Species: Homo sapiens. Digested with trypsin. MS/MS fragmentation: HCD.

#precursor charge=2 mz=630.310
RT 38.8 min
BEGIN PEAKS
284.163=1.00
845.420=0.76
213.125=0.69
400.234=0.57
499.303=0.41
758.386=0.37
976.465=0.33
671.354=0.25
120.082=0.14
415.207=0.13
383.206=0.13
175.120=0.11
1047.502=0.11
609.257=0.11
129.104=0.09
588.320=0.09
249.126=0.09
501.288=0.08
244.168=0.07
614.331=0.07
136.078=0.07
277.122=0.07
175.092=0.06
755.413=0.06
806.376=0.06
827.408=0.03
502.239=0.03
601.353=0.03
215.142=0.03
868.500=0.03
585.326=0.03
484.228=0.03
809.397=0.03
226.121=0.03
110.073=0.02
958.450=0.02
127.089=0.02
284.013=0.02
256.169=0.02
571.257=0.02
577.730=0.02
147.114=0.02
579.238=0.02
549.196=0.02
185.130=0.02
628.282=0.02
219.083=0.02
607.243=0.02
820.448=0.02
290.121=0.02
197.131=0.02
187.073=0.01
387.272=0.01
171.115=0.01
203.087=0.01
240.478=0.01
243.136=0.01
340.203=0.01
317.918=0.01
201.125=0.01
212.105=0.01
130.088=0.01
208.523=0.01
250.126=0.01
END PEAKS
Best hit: [+42.0106]-AVAMSSGDVPGAR
How sure: 99%
Runners-up: none in contention
Chemical formula: C51H86N16O19S; Theoretical neutral mass: 1258.5976 Da; Cleavages seen: 9 of 12; Source protein: Autoimmune regulator (AIRE, O43918); Neutral mass: 1258.605 Da; Residues the ladder does not order: A1-V2, P10-A12
Peak identities: 284.163 is b3, 845.420 is y9, 213.125 is b2, 400.234 is y4, 499.303 is y5, 758.386 is y8, 976.465 is y10, 671.354 is y7, 415.207 is b4, 383.206 is y4-NH3, 175.120 is y1, 1047.502 is y11, 614.331 is y6, 175.092 is int. AM-CO, 827.408 is y9-H2O, 502.239 is b5, 484.228 is b5-H2O, 226.121 is int. PGA, 958.450 is y10-H2O, 256.169 is a3, 571.257 is b6-H2O, 185.130 is a2, 628.282 is b7-H2O, 219.083 is int. MS, 290.121 is int. AMS, 197.131 is int. VP, 171.115 is int. VA, 203.087 is int. AM